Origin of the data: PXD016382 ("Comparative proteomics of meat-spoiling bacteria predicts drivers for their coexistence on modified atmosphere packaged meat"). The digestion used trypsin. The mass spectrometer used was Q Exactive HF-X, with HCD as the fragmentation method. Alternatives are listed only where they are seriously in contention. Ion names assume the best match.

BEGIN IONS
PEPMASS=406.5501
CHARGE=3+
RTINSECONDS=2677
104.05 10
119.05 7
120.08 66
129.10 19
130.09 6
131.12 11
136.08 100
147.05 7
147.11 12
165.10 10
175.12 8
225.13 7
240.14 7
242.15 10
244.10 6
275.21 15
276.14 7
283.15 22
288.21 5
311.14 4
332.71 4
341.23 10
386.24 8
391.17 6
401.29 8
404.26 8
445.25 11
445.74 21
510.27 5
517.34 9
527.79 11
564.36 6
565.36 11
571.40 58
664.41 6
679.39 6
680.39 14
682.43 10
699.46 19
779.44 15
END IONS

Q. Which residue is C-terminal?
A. Lysine, symbol K.

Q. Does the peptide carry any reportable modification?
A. No, none to report.

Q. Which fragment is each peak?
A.
y1 +K	147.11
y2 +K	275.21
y3 +E	404.26
y4 +L	517.34
y5 +F	664.41
y5(2+)	332.71
y6 +D	779.44
y8(2+) +FQ	527.79
b2 +YF	311.14
y1-18	129.10
y1-17	130.09
y3-18	386.24
y7-18(2+)	445.25
y7-17(2+)	445.74
a2	283.15
internal QD	244.10
internal FQ	276.14
internal FQD	391.17
imm F	120.08
imm Y	136.08

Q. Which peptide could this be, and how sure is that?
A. YFQDFLEKK
P(correct): 99%

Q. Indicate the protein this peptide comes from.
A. Sucrose phosphorylase (gtfA, A0AB35FY39, Leuconostoc gelidum), residues 95 to 103; it is shared, with other genes numbering 2.